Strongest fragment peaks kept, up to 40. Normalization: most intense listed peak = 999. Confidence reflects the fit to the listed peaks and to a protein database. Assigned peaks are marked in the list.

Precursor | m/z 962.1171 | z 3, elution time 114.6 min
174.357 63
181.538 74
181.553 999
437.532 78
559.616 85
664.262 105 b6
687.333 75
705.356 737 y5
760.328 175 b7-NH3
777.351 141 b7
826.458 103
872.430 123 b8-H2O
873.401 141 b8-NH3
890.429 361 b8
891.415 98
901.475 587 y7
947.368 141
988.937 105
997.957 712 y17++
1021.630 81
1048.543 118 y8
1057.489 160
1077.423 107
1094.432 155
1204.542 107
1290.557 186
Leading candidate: SSEM(ox)NVLIPTEGGDFNEFPVPE(cam)QFK
Probability correct: 30%
Alternatives: SSEM(ox)NVLIPTEGGDFNEFPVPEQFK(cam) (prob. 5%)

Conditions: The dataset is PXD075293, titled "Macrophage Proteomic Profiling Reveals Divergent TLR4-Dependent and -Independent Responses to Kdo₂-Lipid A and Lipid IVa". Origin (species): Mus musculus. Urea lysis, TCEP reduction, iodoacetamide alkylation, overnight trypsin digestion, C18 ZipTip desalting; nano-LC C18 50 cm column, 190 min gradient, Orbitrap Fusion Eclipse, positive mode, data-dependent HCD, label-free. Experimental condition: strain: immortalized bone-marrow-derived macrophages (iBMDM); material: cells; genotype: wild type; treatment: Pam3CSK4 priming then transfected Kdo2-lipid A (double stimulation); time: 6 h priming then 24 h transfection. The digest was prepared with trypsin. The experiment used HCD for fragmentation.